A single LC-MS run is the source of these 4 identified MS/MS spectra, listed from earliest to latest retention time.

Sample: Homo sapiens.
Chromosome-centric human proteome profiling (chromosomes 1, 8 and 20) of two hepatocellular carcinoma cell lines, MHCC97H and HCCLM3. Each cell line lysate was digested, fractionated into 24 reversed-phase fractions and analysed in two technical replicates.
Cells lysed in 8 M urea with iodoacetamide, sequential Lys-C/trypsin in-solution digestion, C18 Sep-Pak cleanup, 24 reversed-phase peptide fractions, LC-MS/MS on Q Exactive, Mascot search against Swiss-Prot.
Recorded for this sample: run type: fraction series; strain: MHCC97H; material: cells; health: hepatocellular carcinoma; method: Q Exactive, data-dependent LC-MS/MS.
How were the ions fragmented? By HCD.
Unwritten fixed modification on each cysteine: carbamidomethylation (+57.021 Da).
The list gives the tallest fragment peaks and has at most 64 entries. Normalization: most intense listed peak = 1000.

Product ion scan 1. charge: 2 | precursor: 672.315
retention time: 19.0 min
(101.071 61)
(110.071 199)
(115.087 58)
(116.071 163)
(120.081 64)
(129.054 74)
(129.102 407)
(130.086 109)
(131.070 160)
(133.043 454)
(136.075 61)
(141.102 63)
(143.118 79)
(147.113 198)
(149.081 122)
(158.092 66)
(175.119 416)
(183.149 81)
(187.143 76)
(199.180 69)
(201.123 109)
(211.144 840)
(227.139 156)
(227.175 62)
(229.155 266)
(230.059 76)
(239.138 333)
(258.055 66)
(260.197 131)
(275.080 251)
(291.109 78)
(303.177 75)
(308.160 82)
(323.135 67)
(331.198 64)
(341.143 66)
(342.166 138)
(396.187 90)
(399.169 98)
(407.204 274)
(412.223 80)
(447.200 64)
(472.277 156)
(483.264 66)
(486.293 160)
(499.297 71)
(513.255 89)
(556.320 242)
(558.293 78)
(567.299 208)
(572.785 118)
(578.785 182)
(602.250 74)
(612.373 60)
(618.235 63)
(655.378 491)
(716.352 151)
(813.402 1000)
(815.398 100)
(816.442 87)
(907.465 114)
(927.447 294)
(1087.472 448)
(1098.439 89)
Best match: (+42.01)-TICNPCGPVQR (confidence 99%)
Monoisotopic mass: 1342.6122 Da
Matched intensity: 41%
Cleavages seen: 8 of 10
Source protein: Heterogeneous nuclear ribonucleoprotein L (HNRNPL, P14866)
Residues: 213-223
Annotation:
* 813.40 = y_7
* 133.04 = imm(C(cam))
* 1087.47 = y_9
* 175.12 = y_1
* 239.14 = b_2-H2O
* 927.45 = y_8
* 407.20 = y_7++
* 229.16 = a_2
* 556.32 = y_5
* 116.07 = a_1
* 716.35 = y_6
* 399.17 = b_3-H2O
* 303.18 = y_2
* 499.30 = y_4
* 158.09 = y_1-NH3
* 101.07 = imm(Q)

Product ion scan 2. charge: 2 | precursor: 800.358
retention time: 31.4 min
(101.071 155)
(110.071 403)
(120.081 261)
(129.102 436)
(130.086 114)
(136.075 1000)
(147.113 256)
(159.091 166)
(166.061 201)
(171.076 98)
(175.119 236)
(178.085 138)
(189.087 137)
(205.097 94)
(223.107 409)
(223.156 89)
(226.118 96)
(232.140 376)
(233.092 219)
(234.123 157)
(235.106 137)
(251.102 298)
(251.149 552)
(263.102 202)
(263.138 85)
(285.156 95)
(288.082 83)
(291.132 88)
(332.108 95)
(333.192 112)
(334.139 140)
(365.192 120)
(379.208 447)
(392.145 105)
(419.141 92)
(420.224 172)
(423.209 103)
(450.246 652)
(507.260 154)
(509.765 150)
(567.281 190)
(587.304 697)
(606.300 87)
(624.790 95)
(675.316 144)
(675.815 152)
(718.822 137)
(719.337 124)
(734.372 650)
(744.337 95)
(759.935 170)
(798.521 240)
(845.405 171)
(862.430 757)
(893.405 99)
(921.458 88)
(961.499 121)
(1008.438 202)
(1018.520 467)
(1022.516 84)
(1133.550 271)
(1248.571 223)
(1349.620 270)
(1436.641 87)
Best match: YSTDDGVQFHAFGR (confidence 90%)
Monoisotopic mass: 1598.7114 Da
Matched intensity: 68%
Cleavages seen: 13 of 13
Source protein: 116 kDa U5 small nuclear ribonucleoprotein component (EFTUD2, Q15029)
Residues: 482-495
Annotation:
* 136.08 = imm(Y)
* 862.43 = y_7
* 587.30 = y_5
* 450.25 = y_4
* 734.37 = y_6
* 1018.52 = y_9
* 379.21 = y_3
* 223.11 = a_2
* 110.07 = imm(H)
* 232.14 = y_2
* 251.10 = b_2
* 1133.55 = y_10
* 1349.62 = y_12
* 120.08 = imm(F)
* 175.12 = y_1
* 1248.57 = y_11
* 233.09 = b_2-H2O
* 567.28 = y_10++
* 845.41 = y_7-NH3
* 101.07 = imm(Q)
* 675.82 = y_12++ isotope
* 509.77 = y_9++
* 675.32 = y_12++
* 334.14 = b_3-H2O
* 189.09 = ST internal
* 961.50 = y_8
* 423.21 = y_7-NH3++
* 171.08 = ST-H2O internal
* 624.79 = y_11++
* 332.11 = TDD internal
* 285.16 = GVQ internal
* 205.10 = FG internal
* 419.14 = STDD internal
* 1436.64 = y_13
* 288.08 = DDG internal

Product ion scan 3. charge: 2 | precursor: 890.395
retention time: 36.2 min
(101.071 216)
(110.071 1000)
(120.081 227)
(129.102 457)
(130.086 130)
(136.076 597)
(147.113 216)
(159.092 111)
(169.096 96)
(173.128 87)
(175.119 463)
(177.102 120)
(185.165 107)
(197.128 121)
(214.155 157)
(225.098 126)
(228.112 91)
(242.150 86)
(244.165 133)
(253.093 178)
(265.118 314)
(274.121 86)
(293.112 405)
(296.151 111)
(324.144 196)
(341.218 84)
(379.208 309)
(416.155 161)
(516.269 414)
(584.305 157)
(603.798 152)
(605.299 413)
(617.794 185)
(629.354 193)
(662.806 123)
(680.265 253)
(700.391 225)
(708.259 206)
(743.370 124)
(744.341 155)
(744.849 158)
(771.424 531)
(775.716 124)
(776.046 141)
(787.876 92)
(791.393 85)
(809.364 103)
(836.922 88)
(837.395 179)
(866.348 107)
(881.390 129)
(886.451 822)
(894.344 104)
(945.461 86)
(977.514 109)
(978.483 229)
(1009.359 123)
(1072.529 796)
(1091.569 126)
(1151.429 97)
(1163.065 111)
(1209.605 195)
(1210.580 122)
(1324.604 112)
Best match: YEYDHWDAAIHGFR (confidence 99%)
Monoisotopic mass: 1778.7801 Da
Matched intensity: 68%
Cleavages seen: 11 of 13
Source protein: Alpha-ketoglutarate-dependent dioxygenase alkB homolog 7, mitochondrial (ALKBH7, Q9BT30)
Residues: 61-74
Annotation:
* 110.07 = imm(H)
* 886.45 = y_8
* 1072.53 = y_9
* 136.08 = imm(Y)
* 771.42 = y_7
* 175.12 = y_1
* 516.27 = y_4
* 605.30 = y_10++
* 293.11 = b_2
* 265.12 = a_2
* 379.21 = y_3
* 680.27 = a_5
* 120.08 = imm(F)
* 700.39 = y_6
* 708.26 = b_5
* 324.14 = HW internal
* 1209.61 = y_10
* 629.35 = y_5
* 253.09 = DH internal
* 416.16 = YDH internal
* 744.85 = y_12++ isotope
* 744.34 = y_12++
* 881.39 = precursor-H2O++
* 225.10 = DH-CO internal
* 662.81 = y_11++
* 1009.36 = b_7
* 1324.60 = y_11
* 159.09 = imm(W)
* 296.15 = HW-CO internal
* 866.35 = a_6
* 894.34 = b_6
* 1151.43 = b_9

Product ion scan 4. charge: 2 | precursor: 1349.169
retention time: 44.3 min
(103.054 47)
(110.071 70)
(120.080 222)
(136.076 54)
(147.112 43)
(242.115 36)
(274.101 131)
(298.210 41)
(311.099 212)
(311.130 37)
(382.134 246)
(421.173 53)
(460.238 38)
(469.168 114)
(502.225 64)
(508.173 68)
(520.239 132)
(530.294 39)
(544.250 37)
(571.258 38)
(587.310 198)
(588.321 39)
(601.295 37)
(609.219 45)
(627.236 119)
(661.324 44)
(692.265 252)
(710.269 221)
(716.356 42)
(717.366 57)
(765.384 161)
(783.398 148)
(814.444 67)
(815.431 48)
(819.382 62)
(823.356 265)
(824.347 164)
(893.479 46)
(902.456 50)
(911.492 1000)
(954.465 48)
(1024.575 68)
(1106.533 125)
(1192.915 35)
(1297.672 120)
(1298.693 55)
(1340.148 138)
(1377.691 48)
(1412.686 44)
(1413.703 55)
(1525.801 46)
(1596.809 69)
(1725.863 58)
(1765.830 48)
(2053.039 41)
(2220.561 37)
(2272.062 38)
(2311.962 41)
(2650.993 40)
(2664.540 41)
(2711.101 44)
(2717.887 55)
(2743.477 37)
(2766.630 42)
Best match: (+42.01)-DGNASGTTLLEALDCILPPTRPTDK (confidence 90%)
Monoisotopic mass: 2696.3327 Da
Matched intensity: 33%
Cleavages seen: 7 of 24
Annotation:
* 911.49 = y_8
* 382.13 = b_4-H2O
* 311.10 = b_3-H2O
* 627.24 = b_7-H2O
* 469.17 = b_5-H2O
* 1024.58 = y_9
* 814.44 = y_7
* 1725.86 = y_15
* 1525.80 = y_13
* 893.48 = y_8-H2O
* 147.11 = y_1
* 460.24 = y_4